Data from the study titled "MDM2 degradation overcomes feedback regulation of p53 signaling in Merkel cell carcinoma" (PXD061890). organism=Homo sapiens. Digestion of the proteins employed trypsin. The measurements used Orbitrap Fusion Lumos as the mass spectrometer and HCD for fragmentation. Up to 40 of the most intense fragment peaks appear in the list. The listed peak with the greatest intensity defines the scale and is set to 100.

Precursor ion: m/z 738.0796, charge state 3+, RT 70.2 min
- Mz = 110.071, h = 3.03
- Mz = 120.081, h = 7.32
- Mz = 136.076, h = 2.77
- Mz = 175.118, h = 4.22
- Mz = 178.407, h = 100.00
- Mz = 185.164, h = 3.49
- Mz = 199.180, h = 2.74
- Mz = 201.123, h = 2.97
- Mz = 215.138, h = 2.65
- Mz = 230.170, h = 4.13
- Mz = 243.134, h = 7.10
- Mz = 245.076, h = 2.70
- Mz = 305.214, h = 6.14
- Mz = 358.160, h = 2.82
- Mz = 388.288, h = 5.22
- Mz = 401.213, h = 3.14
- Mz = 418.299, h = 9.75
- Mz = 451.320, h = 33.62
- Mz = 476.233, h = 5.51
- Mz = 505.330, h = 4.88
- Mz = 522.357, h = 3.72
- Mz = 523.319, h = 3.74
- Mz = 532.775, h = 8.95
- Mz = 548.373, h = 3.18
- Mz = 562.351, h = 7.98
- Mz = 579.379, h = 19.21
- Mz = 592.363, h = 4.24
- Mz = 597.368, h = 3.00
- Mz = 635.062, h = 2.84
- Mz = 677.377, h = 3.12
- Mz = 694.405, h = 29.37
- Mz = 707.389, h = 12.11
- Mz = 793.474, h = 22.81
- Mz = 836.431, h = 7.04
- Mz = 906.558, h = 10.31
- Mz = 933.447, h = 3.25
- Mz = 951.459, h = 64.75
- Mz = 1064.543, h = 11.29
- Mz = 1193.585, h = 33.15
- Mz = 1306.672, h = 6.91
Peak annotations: 215.138 internal LE-CO, 243.134 internal LE, 245.076 internal DE, 305.214 intact tag, 358.160 internal EDL, 418.299 b1, 451.320 y1, 505.330 b2, 562.351 y2-NH3, 579.379 y2, 592.363 b3, 677.377 y3-NH3, 694.405 y3, 707.389 b4, 793.474 y4, 836.431 b5, 906.558 y5, 933.447 b6-H2O, 951.459 b6, 1064.543 b7, 1193.585 b8, 1306.672 b9
Assignment: [TMTpro]-LSSDEDLEIIVDQK[TMTpro], almost certain, 99%
Modifications: a TMTpro tag on the N-terminus and a TMTpro tag on K14
Formula: C84[13C]14H164N18[15N]4O34
Monoisotopic mass: 2211.2131 Da
Precursor error: +1.7 ppm
Backbone bonds with an ion: 13 of 13
Species: Homo sapiens